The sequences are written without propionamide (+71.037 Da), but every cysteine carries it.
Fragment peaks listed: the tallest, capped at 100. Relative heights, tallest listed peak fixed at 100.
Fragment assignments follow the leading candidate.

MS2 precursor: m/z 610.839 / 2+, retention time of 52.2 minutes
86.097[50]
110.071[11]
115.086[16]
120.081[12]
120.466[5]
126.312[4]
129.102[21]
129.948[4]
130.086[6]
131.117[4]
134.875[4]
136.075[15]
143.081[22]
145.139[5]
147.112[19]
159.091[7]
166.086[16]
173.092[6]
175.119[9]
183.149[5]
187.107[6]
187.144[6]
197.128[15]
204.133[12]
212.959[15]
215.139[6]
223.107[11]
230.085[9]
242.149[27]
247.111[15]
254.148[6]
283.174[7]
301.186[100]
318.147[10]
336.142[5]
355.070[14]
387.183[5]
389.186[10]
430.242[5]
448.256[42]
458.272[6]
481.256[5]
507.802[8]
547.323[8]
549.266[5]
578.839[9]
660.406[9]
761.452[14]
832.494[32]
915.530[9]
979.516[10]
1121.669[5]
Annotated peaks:
L/I immonium	86.097
a2	115.086
F immonium	120.081
y1-H2O	129.102
y1-NH3	130.086
b2	143.081
y1	147.112
int AT	173.092
y2-NH3	187.107
int TL-CO	187.144
int TL-H2O	197.128
y2	204.133
int TL	215.139
b3	242.149
int VM(ox)	247.111
y3-H2O	283.174
y3	301.186
int AVM(ox)	318.147
b4	389.186
y4-H2O	430.242
y4	448.256
y9-H2O++	481.256
y5	547.323
precursor-CH4SO++	578.839
y6	660.406
y7	761.452
y8	832.494
y9-CH4SO	915.530
Assignment: AAVM(ox)ATLVFPGK, probability 99%
Elemental formula: C56H93N13O15S | Protein's organism: Bos taurus | Measured neutral mass: 1219.663 Da | Order not shown by the fragments: none

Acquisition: Source species: Bos taurus. Recorded for this sample: strain: German Holstein; material: kidney cortex and medulla; medium: total mixed ration, 15% crude protein. Digest: trypsin. Instrument of acquisition: Q Exactive HF.